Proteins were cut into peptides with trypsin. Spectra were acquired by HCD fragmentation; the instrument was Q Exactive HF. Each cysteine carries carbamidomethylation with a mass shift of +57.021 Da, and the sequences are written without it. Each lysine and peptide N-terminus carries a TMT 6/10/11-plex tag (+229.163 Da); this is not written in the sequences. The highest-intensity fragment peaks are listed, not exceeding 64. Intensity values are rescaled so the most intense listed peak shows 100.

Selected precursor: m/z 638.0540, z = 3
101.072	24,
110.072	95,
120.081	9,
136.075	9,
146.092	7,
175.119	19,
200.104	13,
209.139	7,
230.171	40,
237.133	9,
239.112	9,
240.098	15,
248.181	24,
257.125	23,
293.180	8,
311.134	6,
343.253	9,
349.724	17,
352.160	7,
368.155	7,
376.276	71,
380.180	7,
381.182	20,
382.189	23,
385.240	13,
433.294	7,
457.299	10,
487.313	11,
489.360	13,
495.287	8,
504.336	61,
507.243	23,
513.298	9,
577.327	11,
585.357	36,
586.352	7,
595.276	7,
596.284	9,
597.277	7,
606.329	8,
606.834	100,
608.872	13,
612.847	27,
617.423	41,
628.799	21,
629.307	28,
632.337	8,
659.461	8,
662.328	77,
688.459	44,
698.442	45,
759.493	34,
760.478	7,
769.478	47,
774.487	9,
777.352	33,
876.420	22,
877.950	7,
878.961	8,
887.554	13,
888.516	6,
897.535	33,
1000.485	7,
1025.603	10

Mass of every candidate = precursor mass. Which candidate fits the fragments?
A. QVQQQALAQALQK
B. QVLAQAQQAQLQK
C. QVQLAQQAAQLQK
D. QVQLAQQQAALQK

Choice D (QVQLAQQQAALQK).

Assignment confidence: 0.99
Fragment annotation: 376.28 is y1, 504.34 is y2, 617.42 is y3, 688.46 is y4, 759.49 is y5, 887.55 is y6, 457.30 is b2, 585.36 is b3, 698.44 is b4, 769.48 is b5, 897.54 is b6, 1025.60 is b7, 487.31 is y2-NH3, 101.07 is Q immonium, 230.17 is intact tag